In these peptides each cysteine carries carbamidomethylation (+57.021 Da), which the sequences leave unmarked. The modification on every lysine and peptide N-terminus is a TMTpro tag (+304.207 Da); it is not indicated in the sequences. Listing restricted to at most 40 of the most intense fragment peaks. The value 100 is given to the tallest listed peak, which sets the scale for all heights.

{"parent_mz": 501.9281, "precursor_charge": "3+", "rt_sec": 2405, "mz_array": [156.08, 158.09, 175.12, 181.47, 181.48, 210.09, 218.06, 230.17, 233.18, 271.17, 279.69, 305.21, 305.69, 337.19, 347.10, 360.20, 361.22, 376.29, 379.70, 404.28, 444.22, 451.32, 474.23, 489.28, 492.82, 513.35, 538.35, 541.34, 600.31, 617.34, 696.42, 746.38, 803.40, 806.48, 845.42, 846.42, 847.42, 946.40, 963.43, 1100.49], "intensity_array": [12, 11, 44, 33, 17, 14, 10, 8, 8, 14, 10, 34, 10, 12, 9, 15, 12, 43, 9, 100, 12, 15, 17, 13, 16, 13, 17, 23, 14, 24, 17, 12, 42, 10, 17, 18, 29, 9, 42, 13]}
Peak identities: 175.12 y1 +R, 361.22 y3 +SV, 489.28 y4 +Q, 617.34 y5 +Q, 746.38 y6 +E, 803.40 y7 +G, 963.43 y8 +C, 1100.49 y9 +H, 404.28 b1 +V, 541.34 b2 +H, 271.17 b2^2, 379.70 b4^2 +CG, 444.22 b5^2 +E, 158.09 y1-NH3, 600.31 y5-NH3, 946.40 y8-NH3, 376.29 a1, 513.35 a2, 218.06 int CG, 347.10 int CGE, 305.21 tag ion
Possible peptides: {"VHCGEQQSVR": "99%"}
Modifications: only the fixed ones
Calculated monoisotopic mass: 1502.7585 Da
Mass error: +2.7 ppm
Organism: Mus musculus
Neutral mass: 1502.762 Da

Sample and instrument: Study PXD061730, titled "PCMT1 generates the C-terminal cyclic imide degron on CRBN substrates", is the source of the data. Organisms in this study: Homo sapiens and Mus musculus. Recorded for this sample: run type: fraction series; material: hippocampus; tmt channels: wild type and Crbn knockout mice (4 each); fraction: 14. The protease used was trypsin. For these measurements the instrument was Orbitrap Eclipse and fragmentation was done by HCD.